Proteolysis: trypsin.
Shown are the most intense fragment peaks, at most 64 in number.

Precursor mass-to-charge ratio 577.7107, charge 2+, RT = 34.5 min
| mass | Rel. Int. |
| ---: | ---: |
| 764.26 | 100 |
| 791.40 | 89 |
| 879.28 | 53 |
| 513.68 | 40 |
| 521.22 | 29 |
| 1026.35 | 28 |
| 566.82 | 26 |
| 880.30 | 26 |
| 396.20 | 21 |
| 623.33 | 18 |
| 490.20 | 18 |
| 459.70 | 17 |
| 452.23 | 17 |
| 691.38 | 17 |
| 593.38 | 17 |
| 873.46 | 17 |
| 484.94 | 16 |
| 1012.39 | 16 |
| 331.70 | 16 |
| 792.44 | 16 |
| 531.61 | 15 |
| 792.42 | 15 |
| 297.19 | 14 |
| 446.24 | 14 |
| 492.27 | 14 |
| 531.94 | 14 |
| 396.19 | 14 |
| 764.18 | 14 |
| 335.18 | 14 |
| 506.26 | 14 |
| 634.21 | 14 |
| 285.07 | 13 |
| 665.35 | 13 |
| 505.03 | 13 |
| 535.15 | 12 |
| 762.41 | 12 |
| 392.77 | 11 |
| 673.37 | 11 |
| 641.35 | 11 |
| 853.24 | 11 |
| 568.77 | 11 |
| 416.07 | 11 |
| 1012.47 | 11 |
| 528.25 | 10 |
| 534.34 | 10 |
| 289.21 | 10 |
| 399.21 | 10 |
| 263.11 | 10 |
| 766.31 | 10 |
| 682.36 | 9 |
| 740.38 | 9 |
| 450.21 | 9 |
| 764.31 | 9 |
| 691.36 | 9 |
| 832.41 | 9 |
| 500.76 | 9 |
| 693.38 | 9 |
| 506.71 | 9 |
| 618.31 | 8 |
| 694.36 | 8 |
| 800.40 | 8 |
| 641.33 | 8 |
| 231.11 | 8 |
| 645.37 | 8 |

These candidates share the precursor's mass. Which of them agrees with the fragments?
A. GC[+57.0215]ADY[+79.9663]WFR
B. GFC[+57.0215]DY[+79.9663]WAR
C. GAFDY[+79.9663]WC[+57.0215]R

The answer is GAFDY[+79.9663]WC[+57.0215]R, option C.

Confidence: 99%
Peak annotations:
513.68: y(6)^2+
521.22: y(3)
764.26: y(4)
879.28: y(5)
1026.35: y(6)